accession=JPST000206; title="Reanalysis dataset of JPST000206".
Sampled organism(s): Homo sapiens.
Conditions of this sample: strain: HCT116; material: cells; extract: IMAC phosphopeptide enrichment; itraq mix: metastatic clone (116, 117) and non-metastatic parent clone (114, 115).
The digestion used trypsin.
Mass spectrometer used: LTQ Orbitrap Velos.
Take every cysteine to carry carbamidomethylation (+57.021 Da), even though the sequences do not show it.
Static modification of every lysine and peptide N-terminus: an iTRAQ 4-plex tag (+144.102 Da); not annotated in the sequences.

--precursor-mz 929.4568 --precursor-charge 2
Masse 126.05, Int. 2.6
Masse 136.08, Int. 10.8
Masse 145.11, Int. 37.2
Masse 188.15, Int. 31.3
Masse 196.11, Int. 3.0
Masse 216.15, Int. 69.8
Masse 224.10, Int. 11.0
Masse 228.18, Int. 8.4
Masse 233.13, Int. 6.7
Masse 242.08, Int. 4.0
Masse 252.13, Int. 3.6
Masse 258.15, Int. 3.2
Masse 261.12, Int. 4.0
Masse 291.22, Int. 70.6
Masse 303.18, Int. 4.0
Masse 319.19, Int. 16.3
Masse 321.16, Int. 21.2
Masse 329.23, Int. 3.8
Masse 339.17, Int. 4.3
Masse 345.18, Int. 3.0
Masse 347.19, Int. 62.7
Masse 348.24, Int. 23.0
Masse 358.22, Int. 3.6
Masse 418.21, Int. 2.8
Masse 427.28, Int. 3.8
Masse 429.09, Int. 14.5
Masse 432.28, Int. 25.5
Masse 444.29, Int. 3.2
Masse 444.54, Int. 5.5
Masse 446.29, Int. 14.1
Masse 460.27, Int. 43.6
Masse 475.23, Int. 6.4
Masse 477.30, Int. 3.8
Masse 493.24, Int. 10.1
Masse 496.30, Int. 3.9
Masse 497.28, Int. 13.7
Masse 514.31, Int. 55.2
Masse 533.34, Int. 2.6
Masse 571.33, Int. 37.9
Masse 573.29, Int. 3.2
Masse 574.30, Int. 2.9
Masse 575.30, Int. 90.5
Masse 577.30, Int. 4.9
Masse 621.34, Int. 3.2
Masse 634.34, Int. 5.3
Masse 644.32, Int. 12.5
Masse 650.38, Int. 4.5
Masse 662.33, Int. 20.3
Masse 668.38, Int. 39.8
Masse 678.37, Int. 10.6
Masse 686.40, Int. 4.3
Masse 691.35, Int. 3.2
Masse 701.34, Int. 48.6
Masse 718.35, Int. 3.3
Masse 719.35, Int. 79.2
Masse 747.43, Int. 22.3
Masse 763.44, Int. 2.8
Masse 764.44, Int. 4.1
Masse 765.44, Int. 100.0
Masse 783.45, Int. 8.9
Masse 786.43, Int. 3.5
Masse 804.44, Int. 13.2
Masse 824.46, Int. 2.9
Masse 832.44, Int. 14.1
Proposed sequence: AMLDSGIYPPGS[Phospho]PGK (very strong)
Elemental formula: C74[13C]6H129N18[15N]2O26PS | Calculated mass: 1856.8987 Da | Bond coverage: 9 of 14 | Source protein: SNARE-associated protein Snapin (SNAPIN, O95295) | Location: 122-136 | Organism: Homo sapiens | Measured neutral mass: 1856.899 Da | Residues whose order the peaks leave open: Y8-P13
Fragment assignments: 136.08: imm(Y), 145.11: cleaved tag, 188.15: a1, 216.15: b1, 233.13: YP-CO internal, 252.13: PPG internal, 258.15: SGI internal, 261.12: YP internal, 291.22: y1, 319.19: a2, 347.19: b2, 348.24: y2, 427.28: y3-H2O, 432.28: a3, 460.27: b3, 514.31: y4-H3PO4, 571.33: y5-H3PO4, 575.30: b4, 634.34: a5, 644.32: b5-H2O, 662.33: b5, 668.38: y6-H3PO4, 691.35: a6, 701.34: b6-H2O, 719.35: b6, 765.44: y7-H3PO4, 804.44: a7, 832.44: b7